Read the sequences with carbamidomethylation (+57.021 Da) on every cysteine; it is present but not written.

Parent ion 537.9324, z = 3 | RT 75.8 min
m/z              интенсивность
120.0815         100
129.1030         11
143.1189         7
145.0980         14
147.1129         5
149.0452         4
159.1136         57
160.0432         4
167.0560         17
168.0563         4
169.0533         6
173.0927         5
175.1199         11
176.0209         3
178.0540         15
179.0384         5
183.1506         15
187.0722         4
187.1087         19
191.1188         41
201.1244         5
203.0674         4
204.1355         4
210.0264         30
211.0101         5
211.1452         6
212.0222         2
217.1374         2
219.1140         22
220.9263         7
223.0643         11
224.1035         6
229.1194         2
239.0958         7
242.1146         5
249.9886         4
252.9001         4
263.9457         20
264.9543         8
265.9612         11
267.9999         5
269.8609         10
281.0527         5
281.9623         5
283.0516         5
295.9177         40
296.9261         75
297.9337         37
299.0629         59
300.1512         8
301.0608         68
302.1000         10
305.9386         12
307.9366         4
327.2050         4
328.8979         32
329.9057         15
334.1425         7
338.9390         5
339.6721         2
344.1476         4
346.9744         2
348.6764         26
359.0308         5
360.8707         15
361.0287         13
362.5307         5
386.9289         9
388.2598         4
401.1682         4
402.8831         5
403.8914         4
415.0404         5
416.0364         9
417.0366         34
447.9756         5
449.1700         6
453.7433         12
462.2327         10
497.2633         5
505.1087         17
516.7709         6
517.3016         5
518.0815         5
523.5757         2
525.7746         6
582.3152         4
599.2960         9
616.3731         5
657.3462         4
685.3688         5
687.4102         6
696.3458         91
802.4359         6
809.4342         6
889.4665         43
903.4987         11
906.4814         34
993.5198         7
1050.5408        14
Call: FADDLGSPIPHSAER (confidence 0.99)
Calculated monoisotopic mass: 1610.7689 Da; Matched intensity: 36%; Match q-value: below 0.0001; Order not fixed by the main ion series: F1-A2, S12-E14
Marked peaks: y1 = 175.12, y4 = 462.23, y5 = 599.30, y5^2 = 300.15, y6 = 696.35, y6^2 = 348.68, y7 = 809.43, y8 = 906.48, y8^2 = 453.74, y9 = 993.52, y9^2 = 497.26, y10 = 1050.54, y10^2 = 525.77, y11^2 = 582.32, b2 = 219.11, b3 = 334.14, b4 = 449.17, y6-H2O^2 = 339.67, y8-NH3 = 889.47, y10-H2O^2 = 516.77, a2 = 191.12, int. GSP-H2O = 224.10, int. GSP = 242.11, int. ADD = 302.10, int. DDL = 344.15, int. DDLG = 401.17, imm(F) = 120.08

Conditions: The enzyme used for digestion was trypsin. The measurements were made on Q Exactive.